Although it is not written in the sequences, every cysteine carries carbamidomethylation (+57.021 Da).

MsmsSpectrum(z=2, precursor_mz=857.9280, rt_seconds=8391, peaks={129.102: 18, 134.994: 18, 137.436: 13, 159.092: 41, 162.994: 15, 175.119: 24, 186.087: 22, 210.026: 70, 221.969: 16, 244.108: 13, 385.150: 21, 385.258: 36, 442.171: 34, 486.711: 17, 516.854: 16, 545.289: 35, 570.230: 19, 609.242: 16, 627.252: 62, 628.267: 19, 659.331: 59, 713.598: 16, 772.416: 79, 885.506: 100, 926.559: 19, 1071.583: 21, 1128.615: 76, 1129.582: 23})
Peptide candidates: {"QSWGQGWLLNCPLR": 0.99}
Modified residues: only the fixed ones | Theoretical neutral mass: 1713.8409 Da | Bonds covered: 8 of 13 | Protein: Uncharacterized protein (LtaPh_3028000, A0A640KTM2) | Organism: Leishmania tarentolae | Measured neutral mass: 1713.841 Da | Order not fixed by the main ion series: Q1-Q5, P12-L13
Annotated peaks: 159.092: imm W, 175.119: y1, 186.087: internal-GQ, 244.108: internal-WG, 385.150: b3-NH3, 385.258: y3, 442.171: b4-NH3, 545.289: y4, 570.230: b5-NH3, 627.252: b6-NH3, 659.331: y5, 772.416: y6, 885.506: y7, 1071.583: y8, 1128.615: y9

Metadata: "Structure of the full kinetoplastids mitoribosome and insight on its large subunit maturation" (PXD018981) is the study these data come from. Species in the dataset: Leishmania tarentolae and Trypanosoma cruzi cruzi. The protease here was trypsin. Note that the instrument was Q Exactive.